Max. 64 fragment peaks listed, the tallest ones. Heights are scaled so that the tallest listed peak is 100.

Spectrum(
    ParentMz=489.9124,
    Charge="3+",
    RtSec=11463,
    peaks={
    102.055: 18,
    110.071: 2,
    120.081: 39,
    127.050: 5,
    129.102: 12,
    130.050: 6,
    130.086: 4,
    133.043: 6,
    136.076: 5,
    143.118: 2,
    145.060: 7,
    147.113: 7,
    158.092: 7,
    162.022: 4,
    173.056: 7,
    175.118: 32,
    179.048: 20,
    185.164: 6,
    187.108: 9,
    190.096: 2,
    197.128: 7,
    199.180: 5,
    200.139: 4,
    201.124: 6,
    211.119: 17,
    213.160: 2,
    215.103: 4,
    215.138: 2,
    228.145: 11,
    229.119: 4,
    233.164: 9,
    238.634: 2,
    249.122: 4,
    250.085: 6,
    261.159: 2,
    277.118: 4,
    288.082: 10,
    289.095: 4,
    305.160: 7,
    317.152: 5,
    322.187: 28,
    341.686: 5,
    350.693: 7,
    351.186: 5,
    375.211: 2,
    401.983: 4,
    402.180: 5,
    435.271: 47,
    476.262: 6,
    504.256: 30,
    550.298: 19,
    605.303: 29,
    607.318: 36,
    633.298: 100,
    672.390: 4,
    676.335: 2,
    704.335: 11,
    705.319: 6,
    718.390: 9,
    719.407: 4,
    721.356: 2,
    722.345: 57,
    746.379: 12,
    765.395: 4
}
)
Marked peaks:
mz,ion
175.118,y1+
322.187,y2+
435.271,y3+
550.298,y4+
607.318,y5+
722.345,y6+
228.145,b2+
375.211,b3+
504.256,b4+
633.298,b5+
317.152,b5++
746.379,b6+
158.092,y1-NH3+
305.160,y2-NH3+
704.335,y6-H2O+
705.319,y6-NH3+
211.119,b2-NH3+
476.262,a4+
605.303,a5+
718.390,a6+
145.060,int N(+0.98)G-CO
173.056,int N(+0.98)G
201.124,int LN(+0.98)-CO
229.119,int LN(+0.98)
233.164,int LF-CO
249.122,int FE-CO
261.159,int LF
277.118,int FE
288.082,int N(+0.98)GD
102.055,Imm-E
120.081,Imm-F
Call: ARFEELN(+0.98)GDLFR
Estimated probability: 99%
Next best: none
Calculated mass: 1466.7154 Da
Backbone bonds with an ion: 10 of 11
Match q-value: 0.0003
Precursor neutral mass: 1466.715 Da

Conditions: organism=Trichoplax sp. H2. Sample conditions: material: whole animals. Protease: trypsin. Setup: Q Exactive, HCD.